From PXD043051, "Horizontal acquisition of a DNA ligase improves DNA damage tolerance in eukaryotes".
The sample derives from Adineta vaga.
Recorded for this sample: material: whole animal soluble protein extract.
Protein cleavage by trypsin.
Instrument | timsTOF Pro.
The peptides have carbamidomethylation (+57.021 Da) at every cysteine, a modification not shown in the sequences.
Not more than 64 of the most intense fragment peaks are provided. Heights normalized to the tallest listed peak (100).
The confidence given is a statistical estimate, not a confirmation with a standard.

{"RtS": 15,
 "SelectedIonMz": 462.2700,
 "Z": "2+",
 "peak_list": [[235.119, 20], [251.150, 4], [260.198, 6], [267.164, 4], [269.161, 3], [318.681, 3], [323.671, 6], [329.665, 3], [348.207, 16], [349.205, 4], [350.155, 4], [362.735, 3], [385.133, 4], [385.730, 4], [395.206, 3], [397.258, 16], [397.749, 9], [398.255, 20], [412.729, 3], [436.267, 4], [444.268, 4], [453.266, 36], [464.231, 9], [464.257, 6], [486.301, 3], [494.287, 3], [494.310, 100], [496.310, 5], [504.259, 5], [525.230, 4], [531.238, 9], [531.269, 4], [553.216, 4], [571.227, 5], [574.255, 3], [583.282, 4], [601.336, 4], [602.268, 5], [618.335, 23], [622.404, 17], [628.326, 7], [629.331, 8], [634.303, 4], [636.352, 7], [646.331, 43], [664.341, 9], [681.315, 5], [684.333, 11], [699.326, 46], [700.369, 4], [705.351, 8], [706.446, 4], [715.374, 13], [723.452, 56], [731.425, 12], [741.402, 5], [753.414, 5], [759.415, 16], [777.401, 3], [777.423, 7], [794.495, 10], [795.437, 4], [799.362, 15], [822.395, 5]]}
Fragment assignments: 260.198 is y2, 397.258 is y3, 494.310 is y4, 622.404 is y5, 723.452 is y6, 794.495 is y7, 397.749 is y7 2+, 664.341 is b6, 777.423 is b7, 646.331 is b6-H2O, 323.671 is b6-H2O 2+, 759.415 is b7-H2O, 636.352 is a6, 453.266 is p-H2O 2+, 235.119 is int(PH), 251.150 is int(HL), 348.207 is int(PHL)
Peptide: EATKPHLK [0.99]
Elemental formula: C41H70N12O12
Precursor mass error: +2.0 ppm
Explained intensity: 54%
Cleavages seen: 7 of 7
Neutral mass: 922.525 Da
Specificity: one end was not made by the enzyme
Residues the ladder does not order: none